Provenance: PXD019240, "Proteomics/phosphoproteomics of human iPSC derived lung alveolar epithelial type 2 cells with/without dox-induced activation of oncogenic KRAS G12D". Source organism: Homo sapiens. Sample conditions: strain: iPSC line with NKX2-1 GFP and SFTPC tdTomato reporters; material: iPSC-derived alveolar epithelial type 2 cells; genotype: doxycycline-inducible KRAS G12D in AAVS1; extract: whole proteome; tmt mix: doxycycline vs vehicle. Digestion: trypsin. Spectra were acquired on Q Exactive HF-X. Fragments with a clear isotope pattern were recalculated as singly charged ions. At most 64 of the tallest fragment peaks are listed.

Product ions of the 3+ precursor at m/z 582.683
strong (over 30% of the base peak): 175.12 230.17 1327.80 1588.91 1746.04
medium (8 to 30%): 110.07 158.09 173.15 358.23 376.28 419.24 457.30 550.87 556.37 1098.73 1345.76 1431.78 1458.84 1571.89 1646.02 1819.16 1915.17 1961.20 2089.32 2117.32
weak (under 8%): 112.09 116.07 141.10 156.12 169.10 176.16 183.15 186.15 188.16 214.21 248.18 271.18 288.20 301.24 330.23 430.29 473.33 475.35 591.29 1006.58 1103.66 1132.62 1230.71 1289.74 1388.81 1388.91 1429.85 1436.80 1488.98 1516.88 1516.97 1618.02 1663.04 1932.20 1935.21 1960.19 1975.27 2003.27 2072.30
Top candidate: [TMT6plex]-QVVIK[TMT6plex]EGDMLR - 99%
Chemical formula: C71[13C]8H138N18[15N]2O21S; Theoretical neutral mass: 1745.0275 Da; Backbone bonds with an ion: 7 of 10; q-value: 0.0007; Protein: Cell surface hyaluronidase CEMIP2 (CEMIP2, Q9UHN6); Position in protein: 132-142; Taxon: Homo sapiens
Peak assignments:
  175.12 y1
  288.20 y2
  419.24 y3
  591.29 y5
  1289.74 y9
  1388.81 y10
  358.23 b1
  457.30 b2
  556.37 b3
  1327.80 b8
  1458.84 b9
  158.09 y1-NH3
  271.18 y2-NH3
  330.23 a1
  1746.04 precursor
  112.09 immonium R-NH3
  230.17 tag ion